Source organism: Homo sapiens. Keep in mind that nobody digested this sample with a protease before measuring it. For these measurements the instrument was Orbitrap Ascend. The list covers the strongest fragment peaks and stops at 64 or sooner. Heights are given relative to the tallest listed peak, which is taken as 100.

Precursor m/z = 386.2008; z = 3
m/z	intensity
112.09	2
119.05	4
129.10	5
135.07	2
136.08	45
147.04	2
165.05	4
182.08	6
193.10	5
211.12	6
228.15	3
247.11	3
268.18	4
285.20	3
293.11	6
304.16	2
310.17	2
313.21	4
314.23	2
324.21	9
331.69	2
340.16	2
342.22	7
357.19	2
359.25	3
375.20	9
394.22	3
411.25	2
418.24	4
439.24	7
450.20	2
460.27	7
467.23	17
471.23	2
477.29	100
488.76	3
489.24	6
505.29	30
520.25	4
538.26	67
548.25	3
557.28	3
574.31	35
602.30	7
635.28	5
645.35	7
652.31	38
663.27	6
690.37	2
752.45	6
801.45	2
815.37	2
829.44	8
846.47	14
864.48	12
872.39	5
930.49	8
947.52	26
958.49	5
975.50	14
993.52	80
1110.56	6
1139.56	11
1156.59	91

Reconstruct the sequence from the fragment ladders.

Since the precursor at m/z 386.2008 has charge 3+, its neutral mass is 1155.581 Da.

y-ion series, C-terminus onward, starting at 19.018 (water plus a proton):
y1 182.08: +163.06 = Y
y3 467.23: +285.15 = possibly E + R, or V + W
y4 538.26: +71.03 = A
y5 652.31: +114.05 = N
y6 815.37: +163.06 = Y
y7 872.39: +57.02 = G
Between the last y ion and the whole peptide (MH+): 284.20 = possibly K + R

b ions, from the N-terminus, starting at a proton (1.007):
b2 285.20: +284.19 = possibly K + R
b3 342.22: +57.02 = G
b4 505.29: +163.07 = Y
b6 690.37: +185.08 = possibly A + N, or G + Q
b7 846.47: +156.10 = R
MH+ minus water minus the last b ion: 292.11 = possibly E + Y

Between the cleavages of b 846.47 and y 182.08, by the precursor mass: 129.05 = E

Partial sequence: <gap 284.19>GYNAREY.

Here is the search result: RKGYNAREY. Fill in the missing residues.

- RK: calculated 284.196, observed 284.19
Calculated mass 1155.579 Da; observed 1155.581 Da.

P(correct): 99%
Fragment annotation: 112.09 immonium R-NH3 | 136.08 immonium Y | 182.08 y1 | 268.18 b2-NH3 | 285.20 b2 | 293.11 y2-H2O | 310.17 b5²⁺ | 314.23 a3 | 324.21 b3-H2O | 342.22 b3 | 357.19 int ARE | 450.20 y3-NH3 | 467.23 y3 | 471.23 int NARE | 477.29 a4 | 505.29 b4 | 520.25 y4-H2O | 538.26 y4 | 602.30 b5-NH3 | 635.28 y5-NH3 | 652.31 y5 | 690.37 b6 | 815.37 y6 | 829.44 b7-NH3 | 846.47 b7 | 872.39 y7 | 958.49 b8-NH3 | 1156.59 p